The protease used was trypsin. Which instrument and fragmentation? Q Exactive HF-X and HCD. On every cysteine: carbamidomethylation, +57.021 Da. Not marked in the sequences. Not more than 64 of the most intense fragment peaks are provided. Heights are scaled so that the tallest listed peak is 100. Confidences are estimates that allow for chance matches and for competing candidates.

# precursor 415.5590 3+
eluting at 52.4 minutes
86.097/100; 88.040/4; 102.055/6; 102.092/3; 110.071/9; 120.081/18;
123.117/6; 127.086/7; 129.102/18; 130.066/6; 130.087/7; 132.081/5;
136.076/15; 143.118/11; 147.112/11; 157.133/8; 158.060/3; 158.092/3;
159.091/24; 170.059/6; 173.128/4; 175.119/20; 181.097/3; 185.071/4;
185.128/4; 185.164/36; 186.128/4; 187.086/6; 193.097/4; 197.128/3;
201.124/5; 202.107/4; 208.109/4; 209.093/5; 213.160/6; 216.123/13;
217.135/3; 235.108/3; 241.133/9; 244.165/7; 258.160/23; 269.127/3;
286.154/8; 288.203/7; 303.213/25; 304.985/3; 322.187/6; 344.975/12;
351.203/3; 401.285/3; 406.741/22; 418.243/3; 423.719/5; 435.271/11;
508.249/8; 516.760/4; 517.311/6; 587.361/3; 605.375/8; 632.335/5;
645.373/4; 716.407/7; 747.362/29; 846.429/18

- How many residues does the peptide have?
  It has 10 residues.

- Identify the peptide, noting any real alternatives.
  IVWVDDVDKR
Confidence: 99%

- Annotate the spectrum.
  imm L/I (86.097) | a2 (185.164) | y6 (747.362) | y2 (303.213) | imm W (159.091) | int. VW-28 (258.160) | y1 (175.119) | y7 (846.429) | y8-17^2+ (508.249) | int. VW (286.154) | b2 (213.160) | y4 (517.311) | y5 (632.335) | y7^2+ (423.719) | imm D (88.040) | y8^2+ (516.760) | y3 (418.243) | y1-17 (158.092)

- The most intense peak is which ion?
  Assignment for m/z 86.097: imm L/I, i.e. the immonium ion of leucine or isoleucine.

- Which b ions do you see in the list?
  b2.